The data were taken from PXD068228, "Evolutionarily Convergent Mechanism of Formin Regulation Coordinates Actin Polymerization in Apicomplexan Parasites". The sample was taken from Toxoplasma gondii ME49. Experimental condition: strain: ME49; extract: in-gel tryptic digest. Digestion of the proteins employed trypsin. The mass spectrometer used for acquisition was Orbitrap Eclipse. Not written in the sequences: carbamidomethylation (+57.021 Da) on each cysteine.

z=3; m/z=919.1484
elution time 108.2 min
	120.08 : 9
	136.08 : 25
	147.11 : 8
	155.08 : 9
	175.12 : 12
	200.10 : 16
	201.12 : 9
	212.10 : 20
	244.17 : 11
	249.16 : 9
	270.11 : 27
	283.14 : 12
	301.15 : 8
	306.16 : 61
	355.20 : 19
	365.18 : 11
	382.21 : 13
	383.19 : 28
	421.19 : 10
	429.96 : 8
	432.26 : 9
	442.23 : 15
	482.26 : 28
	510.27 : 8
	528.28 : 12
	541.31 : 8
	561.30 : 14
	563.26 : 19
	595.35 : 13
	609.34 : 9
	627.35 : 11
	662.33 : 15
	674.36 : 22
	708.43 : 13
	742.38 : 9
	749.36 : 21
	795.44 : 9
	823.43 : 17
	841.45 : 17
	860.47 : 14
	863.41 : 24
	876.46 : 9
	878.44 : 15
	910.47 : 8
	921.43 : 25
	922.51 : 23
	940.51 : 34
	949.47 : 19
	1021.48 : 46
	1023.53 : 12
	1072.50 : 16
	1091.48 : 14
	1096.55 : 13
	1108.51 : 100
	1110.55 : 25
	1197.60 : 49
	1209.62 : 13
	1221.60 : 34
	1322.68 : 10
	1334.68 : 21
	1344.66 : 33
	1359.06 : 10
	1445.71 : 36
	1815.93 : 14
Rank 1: AQTVGAVDVVPGDIVLLSTGNSVAADMR
Reliability: confident
Molecular formula: C117H199N33O41S | Calculated monoisotopic mass: 2754.4222 Da | Matched intensity: 59% | Bonds covered: 20 of 27 | Organism: Toxoplasma gondii | Measured neutral mass: 2754.423 Da | Stretches of unproven order: A1-Q2, V4-A6, P11-D13, T19-G20
Peak annotations:
175.12: y1
306.16: y2
421.19: y3
563.26: y5
662.33: y6
749.36: y7
863.41: y8
1021.48: y10
1108.51: y11
1221.60: y12
1334.68: y13
1815.93: y18
200.10: b2
301.15: b3
528.28: b6
627.35: b7
742.38: b8
841.45: b9
940.51: b10
1209.62: b13
1322.68: b14
1091.48: y11-NH3
283.14: b3-H2O
382.21: b4-H2O
383.19: b4-NH3
510.27: b6-H2O
609.34: b7-H2O
823.43: b9-H2O
922.51: b10-H2O
155.08: PG internal
201.12: TV internal
270.11: PGD internal
482.26: PGDIV internal
595.35: PGDIVL internal